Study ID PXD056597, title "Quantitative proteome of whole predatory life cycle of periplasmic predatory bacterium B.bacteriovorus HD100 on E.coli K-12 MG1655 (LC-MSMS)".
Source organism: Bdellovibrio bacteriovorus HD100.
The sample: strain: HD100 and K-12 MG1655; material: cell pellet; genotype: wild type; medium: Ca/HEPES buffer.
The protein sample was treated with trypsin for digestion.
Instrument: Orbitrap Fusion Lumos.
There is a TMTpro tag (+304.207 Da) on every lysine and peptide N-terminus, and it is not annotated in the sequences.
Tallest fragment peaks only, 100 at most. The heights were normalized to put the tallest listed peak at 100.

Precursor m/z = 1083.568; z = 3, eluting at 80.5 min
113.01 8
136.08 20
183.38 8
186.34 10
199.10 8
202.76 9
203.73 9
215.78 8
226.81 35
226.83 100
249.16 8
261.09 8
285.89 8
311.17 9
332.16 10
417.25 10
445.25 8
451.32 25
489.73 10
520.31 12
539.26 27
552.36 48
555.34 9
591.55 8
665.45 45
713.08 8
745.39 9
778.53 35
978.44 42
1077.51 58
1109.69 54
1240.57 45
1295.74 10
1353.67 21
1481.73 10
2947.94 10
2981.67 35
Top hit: GTGGGNDDVYIQSIGNTGEPAYILTK
P(correct): 90%
Not ruled out: -
Modified residues: only the fixed ones | Formula: C130[13C]14H228N32[15N]4O48 | Calculated monoisotopic mass: 3247.6858 Da | Cleavages seen: 12 of 25 | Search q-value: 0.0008 | Protein: Cell wall surface anchor family protein (Bd3266, Q6MIA1) | Protein's organism: Bdellovibrio bacteriovorus | Precursor neutral mass: 3247.682 Da | Order taken from the database: G1-G3, G4-D8, S13-T17, G18-E19, P20-Y22
Fragment ions:
  136.08 immonium Y
  332.16 PAY internal
  445.25 PAYI internal
  451.32 y1
  520.31 b3
  552.36 y2
  555.34 y7^2
  665.45 y3
  778.53 y4
  978.44 b8
  1077.51 b9
  1109.69 y7
  1240.57 b10
  1295.74 y9
  1353.67 b11
  1481.73 b12